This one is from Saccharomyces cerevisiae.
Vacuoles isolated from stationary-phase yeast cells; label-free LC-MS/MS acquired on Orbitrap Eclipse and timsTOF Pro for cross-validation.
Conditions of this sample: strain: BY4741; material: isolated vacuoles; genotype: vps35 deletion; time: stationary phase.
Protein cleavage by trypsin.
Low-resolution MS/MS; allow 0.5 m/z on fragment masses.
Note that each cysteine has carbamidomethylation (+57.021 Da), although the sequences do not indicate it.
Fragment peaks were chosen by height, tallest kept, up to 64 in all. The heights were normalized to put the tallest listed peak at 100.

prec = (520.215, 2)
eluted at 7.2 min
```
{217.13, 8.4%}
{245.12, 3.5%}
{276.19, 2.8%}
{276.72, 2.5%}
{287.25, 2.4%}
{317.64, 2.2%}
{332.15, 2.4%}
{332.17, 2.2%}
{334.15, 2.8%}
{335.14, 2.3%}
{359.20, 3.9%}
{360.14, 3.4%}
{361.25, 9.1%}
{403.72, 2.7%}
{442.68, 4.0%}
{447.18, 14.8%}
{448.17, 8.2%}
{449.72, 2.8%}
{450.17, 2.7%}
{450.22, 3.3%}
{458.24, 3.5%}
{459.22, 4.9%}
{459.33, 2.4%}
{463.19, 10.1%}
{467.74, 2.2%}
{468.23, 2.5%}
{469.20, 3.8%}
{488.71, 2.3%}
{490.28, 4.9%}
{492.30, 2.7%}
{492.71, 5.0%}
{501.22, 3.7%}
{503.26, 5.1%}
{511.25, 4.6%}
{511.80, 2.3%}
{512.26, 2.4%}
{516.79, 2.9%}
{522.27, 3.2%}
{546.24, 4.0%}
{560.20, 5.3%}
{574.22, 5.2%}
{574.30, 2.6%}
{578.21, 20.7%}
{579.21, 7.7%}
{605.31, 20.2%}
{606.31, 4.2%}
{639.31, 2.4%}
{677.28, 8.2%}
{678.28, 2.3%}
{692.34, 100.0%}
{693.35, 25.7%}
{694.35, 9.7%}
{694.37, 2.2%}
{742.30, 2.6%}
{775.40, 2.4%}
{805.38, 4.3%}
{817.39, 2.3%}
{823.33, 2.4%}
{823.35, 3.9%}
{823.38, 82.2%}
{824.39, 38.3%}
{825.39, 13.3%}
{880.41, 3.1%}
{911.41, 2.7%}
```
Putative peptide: SEMSDEDVK 98%
Modifications: none
Bonds covered: 5 of 8
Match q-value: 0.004
Organism: Saccharomyces cerevisiae
Order not fixed by the main ion series: S1-E2, D7-K9
Assigned peaks: 692.34: y6; 823.38: y7; 824.39: y7 13C; 693.35: y6 13C; 605.31: y5; 361.25: y3; 217.13: b2; 490.28: y4; 805.38: y7-H2O; 606.31: y5 13C